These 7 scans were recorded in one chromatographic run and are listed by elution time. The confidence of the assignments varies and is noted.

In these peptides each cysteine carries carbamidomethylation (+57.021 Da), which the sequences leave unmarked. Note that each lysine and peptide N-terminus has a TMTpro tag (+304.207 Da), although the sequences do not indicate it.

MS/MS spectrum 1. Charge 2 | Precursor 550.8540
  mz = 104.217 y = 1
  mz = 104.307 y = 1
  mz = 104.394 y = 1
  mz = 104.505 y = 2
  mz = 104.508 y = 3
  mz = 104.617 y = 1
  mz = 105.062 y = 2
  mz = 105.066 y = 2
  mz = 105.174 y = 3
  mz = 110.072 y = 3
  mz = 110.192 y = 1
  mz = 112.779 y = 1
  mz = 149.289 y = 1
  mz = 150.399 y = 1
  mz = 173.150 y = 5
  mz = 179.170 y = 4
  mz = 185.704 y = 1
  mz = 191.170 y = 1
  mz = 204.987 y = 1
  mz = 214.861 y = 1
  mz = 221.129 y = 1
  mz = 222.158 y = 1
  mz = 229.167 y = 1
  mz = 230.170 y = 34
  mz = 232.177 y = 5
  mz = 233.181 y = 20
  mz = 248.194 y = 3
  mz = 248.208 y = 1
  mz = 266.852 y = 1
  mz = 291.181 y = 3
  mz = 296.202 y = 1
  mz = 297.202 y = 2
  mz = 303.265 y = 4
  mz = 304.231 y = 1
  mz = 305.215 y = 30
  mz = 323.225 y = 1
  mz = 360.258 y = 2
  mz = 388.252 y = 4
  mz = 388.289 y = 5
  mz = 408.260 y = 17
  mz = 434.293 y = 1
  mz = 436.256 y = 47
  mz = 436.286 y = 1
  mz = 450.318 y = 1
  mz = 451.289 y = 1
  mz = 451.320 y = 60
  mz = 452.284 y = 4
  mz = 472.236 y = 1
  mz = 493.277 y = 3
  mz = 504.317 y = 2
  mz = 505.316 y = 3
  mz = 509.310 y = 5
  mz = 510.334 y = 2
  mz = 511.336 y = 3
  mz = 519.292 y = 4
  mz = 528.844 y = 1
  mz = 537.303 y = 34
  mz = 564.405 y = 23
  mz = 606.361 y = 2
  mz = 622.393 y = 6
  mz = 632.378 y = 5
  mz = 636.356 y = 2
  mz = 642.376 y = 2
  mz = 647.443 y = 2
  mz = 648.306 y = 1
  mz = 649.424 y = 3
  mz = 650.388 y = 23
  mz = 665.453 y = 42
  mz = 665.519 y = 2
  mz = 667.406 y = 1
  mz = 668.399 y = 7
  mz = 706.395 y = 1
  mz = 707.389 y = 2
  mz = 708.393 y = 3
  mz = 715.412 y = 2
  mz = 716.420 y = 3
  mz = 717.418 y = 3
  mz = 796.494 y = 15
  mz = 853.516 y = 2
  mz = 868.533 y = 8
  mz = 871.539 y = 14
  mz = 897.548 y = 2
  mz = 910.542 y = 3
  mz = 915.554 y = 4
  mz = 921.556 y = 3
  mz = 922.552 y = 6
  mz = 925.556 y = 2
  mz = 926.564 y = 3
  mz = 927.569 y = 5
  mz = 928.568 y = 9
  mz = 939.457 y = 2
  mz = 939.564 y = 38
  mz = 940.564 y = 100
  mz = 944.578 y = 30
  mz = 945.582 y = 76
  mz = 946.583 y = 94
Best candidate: unidentified
Precursor neutral mass: 1099.693 Da

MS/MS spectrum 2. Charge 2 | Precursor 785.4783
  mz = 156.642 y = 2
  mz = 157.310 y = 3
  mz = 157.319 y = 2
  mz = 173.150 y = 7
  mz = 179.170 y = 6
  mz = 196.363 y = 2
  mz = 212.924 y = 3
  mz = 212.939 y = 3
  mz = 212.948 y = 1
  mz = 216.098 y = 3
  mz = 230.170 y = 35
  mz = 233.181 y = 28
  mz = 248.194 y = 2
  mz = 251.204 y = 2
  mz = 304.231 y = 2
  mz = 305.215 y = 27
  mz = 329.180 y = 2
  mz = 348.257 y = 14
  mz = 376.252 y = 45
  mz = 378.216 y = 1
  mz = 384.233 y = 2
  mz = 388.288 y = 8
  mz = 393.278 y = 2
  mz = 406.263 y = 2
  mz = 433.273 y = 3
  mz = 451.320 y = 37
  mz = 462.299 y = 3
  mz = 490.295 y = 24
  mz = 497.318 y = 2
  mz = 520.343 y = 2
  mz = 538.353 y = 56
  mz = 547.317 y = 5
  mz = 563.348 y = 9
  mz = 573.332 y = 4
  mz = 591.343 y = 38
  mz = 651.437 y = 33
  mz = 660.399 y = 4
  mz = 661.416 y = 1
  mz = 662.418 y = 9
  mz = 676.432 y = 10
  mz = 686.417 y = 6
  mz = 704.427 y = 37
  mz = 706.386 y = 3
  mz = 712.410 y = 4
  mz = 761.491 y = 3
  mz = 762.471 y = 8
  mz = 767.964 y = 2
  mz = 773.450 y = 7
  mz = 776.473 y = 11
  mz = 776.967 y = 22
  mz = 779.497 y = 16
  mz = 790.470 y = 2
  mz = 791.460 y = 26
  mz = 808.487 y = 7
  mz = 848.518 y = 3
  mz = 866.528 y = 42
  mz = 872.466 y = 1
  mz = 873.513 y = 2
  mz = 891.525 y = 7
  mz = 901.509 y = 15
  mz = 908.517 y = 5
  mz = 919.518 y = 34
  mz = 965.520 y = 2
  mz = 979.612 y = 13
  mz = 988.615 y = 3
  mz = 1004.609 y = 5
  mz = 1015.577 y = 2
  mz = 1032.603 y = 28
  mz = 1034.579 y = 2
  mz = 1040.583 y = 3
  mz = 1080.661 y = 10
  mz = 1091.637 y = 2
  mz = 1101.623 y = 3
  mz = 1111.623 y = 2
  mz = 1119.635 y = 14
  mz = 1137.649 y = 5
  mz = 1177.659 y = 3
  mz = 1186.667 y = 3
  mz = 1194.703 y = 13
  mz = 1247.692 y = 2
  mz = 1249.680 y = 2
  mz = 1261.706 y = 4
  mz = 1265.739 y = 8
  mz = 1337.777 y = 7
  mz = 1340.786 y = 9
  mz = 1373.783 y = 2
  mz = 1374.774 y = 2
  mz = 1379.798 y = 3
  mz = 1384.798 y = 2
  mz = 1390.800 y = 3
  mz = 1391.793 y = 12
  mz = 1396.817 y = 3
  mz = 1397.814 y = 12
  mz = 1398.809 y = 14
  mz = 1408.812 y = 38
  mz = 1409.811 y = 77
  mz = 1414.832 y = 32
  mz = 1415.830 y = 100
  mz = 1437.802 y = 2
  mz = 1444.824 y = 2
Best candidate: ANTLSQLSK [very strong]
Molecular formula: C56[13C]14H122N14[15N]4O21
Matched intensity: 55%
Precursor neutral mass: 1568.942 Da
Marked peaks:
int(NT) 216.098
whole tag 305.215
int(NTL) 329.180
a1 348.257
b1 376.252
y1 451.320
a2 462.299
b2 490.295
y2-H2O 520.343
y2 538.353
a3 563.348
b3-H2O 573.332
b3 591.343
y3 651.437
a4 676.432
b4-H2O 686.417
b4 704.427
y4-H2O 761.491
y4-NH3 762.471
b5-H2O 773.450
prec-H2O++ 776.473
prec-NH3++ 776.967
y4 779.497
b5 791.460
y5-H2O 848.518
y5 866.528
a6 891.525
b6-H2O 901.509
b6 919.518
y6 979.612
a7 1004.609
b7-NH3 1015.577
b7 1032.603
y7 1080.661
a8 1091.637
b8-H2O 1101.623
b8 1119.635
y8 1194.703

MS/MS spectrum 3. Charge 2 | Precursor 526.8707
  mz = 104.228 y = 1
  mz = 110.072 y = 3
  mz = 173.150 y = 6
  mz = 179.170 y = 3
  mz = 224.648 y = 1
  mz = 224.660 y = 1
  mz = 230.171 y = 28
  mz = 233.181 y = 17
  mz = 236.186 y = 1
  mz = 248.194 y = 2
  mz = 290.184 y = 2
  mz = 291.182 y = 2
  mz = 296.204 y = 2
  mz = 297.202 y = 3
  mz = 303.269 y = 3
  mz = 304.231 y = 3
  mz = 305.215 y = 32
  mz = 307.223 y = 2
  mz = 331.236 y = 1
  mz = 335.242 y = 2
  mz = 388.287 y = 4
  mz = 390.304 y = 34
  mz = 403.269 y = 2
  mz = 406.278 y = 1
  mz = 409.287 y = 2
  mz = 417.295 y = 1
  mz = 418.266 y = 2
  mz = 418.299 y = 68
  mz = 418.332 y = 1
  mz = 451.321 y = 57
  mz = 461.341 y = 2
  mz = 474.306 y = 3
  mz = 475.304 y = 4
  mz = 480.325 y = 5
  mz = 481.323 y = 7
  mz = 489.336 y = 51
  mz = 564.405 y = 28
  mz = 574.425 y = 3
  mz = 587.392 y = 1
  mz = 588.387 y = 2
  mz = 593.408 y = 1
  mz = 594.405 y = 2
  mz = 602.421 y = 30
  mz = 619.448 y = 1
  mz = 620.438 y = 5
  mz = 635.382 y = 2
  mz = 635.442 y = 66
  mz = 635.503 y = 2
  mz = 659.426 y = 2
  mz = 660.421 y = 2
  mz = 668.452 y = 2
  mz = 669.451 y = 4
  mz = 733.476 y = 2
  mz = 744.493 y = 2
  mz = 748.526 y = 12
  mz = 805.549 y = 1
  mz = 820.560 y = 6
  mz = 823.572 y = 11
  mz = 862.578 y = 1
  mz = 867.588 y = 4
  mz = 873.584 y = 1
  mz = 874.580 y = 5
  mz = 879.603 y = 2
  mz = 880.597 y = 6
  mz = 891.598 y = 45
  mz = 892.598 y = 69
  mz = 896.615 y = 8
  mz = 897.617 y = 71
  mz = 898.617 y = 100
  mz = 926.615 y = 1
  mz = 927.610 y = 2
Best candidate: unassigned
Precursor neutral mass: 1051.727 Da

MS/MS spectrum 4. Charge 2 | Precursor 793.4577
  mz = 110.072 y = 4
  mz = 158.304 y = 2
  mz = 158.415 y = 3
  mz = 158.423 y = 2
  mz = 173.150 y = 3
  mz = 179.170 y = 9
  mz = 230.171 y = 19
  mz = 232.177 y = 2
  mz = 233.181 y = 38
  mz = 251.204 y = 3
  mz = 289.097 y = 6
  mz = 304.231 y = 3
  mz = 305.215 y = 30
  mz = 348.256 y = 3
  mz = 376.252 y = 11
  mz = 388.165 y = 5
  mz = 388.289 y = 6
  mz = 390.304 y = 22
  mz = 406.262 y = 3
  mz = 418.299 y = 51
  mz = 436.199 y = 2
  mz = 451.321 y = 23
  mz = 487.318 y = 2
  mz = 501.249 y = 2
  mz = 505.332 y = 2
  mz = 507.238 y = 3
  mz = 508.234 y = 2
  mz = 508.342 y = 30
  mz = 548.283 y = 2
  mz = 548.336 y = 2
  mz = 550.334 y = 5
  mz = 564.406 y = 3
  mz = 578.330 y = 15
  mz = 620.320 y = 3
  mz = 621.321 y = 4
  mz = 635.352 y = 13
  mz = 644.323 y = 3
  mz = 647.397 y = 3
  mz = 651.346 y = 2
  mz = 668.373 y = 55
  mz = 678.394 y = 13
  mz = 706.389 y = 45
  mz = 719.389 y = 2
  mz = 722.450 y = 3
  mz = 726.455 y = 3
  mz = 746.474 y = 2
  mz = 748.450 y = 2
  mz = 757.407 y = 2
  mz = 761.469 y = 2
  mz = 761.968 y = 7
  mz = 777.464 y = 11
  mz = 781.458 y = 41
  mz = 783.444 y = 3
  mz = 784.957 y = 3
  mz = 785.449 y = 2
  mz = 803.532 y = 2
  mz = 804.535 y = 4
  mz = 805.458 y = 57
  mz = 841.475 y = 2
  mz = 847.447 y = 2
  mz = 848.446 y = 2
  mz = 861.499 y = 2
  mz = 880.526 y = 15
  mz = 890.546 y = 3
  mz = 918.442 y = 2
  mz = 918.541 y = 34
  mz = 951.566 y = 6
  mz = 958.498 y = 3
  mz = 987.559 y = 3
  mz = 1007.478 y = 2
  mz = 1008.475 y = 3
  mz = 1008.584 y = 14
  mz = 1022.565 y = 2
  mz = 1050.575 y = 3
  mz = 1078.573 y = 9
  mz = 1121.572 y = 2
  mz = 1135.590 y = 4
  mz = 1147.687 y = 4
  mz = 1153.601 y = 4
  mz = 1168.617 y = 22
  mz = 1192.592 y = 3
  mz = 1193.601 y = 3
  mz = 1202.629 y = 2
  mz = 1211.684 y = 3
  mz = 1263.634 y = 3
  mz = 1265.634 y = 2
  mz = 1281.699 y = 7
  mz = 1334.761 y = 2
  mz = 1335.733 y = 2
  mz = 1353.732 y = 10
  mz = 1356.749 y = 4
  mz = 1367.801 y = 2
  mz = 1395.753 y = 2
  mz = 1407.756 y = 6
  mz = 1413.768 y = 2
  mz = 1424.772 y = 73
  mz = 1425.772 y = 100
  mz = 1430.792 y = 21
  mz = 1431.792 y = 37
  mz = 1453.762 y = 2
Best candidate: LCGAVICGK [very strong]
Molecular formula: C56[13C]14H122N14[15N]4O18S2
Matched intensity: 52%
Precursor neutral mass: 1584.901 Da
Marked peaks:
int(CGA) 289.097
whole tag 305.215
int(CGAV) 388.165
a1 390.304
b1 418.299
y1 451.321
y2 508.342
a2 550.334
b2 578.330
b3 635.352
y3-NH3 651.346
y3 668.373
a4 678.394
b4 706.389
a5 777.464
y4 781.458
b5 805.458
y5 880.526
a6 890.546
b6 918.541
y6 951.566
y7 1008.584
a7 1050.575
b7 1078.573
b8 1135.590
y8 1168.617

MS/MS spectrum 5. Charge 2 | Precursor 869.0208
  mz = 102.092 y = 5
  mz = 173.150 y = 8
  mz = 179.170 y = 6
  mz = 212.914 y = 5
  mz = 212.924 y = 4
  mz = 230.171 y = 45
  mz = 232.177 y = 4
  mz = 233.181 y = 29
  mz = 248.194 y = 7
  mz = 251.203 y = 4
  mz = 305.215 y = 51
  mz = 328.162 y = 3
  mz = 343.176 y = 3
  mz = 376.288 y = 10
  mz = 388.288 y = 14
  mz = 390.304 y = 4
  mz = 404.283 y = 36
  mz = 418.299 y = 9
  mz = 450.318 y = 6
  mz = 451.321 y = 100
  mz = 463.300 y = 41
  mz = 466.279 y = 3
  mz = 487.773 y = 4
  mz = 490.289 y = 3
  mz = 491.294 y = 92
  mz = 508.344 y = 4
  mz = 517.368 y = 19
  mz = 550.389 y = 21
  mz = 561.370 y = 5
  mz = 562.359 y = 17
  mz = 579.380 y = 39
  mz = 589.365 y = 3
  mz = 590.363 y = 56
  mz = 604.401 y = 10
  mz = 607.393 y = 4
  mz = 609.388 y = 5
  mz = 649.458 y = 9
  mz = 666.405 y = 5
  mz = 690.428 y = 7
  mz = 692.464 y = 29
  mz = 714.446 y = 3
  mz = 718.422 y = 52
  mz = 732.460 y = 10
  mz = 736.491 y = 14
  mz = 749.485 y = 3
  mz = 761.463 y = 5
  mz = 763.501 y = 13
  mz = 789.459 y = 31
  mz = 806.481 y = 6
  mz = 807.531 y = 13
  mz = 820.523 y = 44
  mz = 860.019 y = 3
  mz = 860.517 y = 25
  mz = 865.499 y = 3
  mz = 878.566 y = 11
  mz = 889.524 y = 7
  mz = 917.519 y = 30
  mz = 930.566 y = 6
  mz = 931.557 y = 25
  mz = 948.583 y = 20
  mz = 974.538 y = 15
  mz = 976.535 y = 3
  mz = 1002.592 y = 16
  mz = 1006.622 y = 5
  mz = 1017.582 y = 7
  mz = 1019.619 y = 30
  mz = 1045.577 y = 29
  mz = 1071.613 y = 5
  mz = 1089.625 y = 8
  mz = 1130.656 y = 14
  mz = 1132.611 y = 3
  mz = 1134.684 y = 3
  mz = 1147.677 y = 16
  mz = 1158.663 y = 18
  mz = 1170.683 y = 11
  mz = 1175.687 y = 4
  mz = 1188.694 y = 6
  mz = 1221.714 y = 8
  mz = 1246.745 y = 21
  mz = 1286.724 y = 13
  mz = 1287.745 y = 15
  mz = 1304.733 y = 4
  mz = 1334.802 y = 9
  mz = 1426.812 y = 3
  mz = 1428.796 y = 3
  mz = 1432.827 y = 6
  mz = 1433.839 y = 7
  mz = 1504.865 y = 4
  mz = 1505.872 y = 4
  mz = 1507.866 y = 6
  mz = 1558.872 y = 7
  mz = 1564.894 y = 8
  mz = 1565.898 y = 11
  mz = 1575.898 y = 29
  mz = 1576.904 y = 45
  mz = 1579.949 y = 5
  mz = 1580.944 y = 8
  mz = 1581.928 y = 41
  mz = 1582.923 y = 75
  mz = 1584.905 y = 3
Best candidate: WVQAQGALQK [very strong]
Molecular formula: C67[13C]14H131N17[15N]4O20
Matched intensity: 53%
Precursor neutral mass: 1736.027 Da
Marked peaks:
whole tag 305.215
int(QAQ) 328.162
y1 451.321
a1 463.300
y6-NH3++ 466.279
b1 491.294
y2-H2O 561.370
y2 579.380
b2 590.363
a3 690.428
y3 692.464
b3 718.422
a4 761.463
y4 763.501
b4 789.459
y5 820.523
prec-H2O++ 860.019
a5 889.524
b5 917.519
y6-NH3 931.557
y6 948.583
b6 974.538
y7-NH3 1002.592
a7 1017.582
y7 1019.619
b7 1045.577
y8-NH3 1130.656
y8 1147.677
b8 1158.663
y9 1246.745
b9 1286.724

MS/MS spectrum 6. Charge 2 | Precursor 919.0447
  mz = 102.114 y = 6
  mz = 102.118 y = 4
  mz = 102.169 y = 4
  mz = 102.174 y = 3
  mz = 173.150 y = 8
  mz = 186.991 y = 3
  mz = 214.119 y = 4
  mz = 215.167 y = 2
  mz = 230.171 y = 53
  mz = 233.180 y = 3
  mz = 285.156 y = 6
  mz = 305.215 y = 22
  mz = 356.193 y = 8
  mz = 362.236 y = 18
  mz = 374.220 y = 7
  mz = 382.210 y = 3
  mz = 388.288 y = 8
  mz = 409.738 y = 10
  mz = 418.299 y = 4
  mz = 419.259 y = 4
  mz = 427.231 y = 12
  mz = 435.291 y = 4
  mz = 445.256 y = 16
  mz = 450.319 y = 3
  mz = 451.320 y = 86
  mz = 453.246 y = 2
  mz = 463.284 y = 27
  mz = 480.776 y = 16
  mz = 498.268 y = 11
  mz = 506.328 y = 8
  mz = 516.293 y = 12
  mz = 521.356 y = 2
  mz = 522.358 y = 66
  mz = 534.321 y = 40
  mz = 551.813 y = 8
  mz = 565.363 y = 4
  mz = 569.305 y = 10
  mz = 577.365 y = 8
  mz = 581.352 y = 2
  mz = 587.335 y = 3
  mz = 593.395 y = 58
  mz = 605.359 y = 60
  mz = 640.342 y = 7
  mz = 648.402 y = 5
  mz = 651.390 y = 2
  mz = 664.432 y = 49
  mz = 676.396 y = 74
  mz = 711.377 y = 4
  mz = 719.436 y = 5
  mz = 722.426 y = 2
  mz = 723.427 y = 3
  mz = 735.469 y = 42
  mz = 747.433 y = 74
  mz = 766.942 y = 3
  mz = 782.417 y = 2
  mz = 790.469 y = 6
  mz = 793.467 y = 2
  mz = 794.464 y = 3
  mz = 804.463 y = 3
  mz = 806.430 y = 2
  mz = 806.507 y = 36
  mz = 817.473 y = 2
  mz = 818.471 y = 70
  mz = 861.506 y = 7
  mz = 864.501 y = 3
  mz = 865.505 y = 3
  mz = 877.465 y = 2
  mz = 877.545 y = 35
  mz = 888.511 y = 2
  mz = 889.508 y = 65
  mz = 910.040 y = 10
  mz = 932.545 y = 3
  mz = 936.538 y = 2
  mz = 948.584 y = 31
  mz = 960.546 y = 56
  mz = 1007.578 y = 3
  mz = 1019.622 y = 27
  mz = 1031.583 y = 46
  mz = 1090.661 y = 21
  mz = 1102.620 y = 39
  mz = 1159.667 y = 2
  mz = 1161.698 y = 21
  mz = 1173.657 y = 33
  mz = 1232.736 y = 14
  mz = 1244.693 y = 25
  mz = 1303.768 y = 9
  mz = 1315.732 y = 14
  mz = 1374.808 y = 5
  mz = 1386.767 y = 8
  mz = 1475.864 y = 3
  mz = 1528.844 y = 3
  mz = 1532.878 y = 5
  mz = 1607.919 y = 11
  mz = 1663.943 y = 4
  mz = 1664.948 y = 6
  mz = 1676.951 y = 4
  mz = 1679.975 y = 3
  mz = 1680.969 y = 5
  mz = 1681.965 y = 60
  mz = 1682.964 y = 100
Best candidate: not identified
Precursor neutral mass: 1836.075 Da

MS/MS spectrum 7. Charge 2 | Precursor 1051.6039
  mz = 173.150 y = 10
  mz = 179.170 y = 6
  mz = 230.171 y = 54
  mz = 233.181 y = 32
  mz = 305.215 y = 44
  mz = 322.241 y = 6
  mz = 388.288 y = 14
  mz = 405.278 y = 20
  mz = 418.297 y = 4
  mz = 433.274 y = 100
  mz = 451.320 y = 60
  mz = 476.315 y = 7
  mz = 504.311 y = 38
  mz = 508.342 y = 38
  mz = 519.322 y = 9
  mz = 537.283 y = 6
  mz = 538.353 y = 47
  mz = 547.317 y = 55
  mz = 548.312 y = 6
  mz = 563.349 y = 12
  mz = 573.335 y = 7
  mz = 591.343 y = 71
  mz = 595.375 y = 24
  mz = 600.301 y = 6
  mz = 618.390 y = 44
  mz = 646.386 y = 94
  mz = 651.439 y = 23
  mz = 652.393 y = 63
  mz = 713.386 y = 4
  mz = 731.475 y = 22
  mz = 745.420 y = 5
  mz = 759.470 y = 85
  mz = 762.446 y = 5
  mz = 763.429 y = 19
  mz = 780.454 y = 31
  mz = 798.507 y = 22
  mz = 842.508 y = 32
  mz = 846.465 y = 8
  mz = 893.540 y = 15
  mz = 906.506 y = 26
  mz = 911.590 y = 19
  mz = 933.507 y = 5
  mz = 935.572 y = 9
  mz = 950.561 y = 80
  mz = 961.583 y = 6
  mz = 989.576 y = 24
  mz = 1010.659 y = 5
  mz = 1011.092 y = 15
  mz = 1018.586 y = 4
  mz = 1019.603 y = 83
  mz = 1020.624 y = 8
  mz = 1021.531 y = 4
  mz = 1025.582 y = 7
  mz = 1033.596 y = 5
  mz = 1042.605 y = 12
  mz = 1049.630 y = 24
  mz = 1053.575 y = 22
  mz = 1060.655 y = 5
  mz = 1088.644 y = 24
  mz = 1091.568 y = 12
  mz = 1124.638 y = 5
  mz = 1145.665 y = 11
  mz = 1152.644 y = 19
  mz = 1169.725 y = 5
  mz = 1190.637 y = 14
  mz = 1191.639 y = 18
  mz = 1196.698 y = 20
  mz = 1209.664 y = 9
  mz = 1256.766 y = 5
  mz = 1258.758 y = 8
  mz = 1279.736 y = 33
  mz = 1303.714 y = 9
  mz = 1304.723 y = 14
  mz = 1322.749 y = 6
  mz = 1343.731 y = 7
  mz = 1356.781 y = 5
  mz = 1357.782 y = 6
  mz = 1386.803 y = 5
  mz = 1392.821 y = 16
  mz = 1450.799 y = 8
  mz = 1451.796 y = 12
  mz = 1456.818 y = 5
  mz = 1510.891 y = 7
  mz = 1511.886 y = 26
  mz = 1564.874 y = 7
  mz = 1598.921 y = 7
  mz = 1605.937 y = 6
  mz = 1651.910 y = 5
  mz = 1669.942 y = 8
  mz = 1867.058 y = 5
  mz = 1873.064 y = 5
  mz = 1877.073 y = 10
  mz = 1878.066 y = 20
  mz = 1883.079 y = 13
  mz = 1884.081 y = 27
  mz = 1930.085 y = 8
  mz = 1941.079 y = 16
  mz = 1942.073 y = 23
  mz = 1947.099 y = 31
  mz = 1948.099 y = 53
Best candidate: QNVIM(+15.99)FVGLQGSGK [very strong]
Molecular formula: C81[13C]14H158N20[15N]4O26S
Matched intensity: 60%
Precursor neutral mass: 2101.193 Da
Marked peaks:
whole tag 305.215
a1 405.278
b1 433.274
y1 451.320
y2 508.342
a2 519.322
b2 547.317
y3 595.375
a3 618.390
b3 646.386
y4 652.393
a4 731.475
b4 759.470
y5-H2O 762.446
y5-NH3 763.429
y5 780.454
b5-CH4SO 842.508
y6 893.540
b5 906.506
y7 950.561
b6-CH4SO 989.576
prec-CH4SO++ 1019.603
a6 1025.582
prec-H2O++ 1042.605
y8 1049.630
b6 1053.575
b7-CH4SO 1088.644
b8-CH4SO 1145.665
b7 1152.644
y9 1196.698
b8 1209.664
b9-CH4SO 1258.758
y10-CH4SO 1279.736
b9 1322.749
y10 1343.731
b10-CH4SO 1386.803
y11-CH4SO 1392.821
b10 1450.799
b10 isotope 1451.796
y11 1456.818
y13-CH4SO 1605.937
y13 1669.942

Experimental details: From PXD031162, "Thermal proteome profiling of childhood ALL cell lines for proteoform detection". The sample analysed here came from Homo sapiens. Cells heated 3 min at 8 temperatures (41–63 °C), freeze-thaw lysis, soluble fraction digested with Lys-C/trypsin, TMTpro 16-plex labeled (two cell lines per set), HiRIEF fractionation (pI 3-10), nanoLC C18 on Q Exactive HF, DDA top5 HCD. The sample: material: cells; health: childhood B cell precursor acute lymphoblastic leukemia; extract: soluble protein after heat treatment; fraction: 56. Peptides were produced with trypsin as the protease. Note that the data were acquired on Q Exactive HF with HCD fragmentation.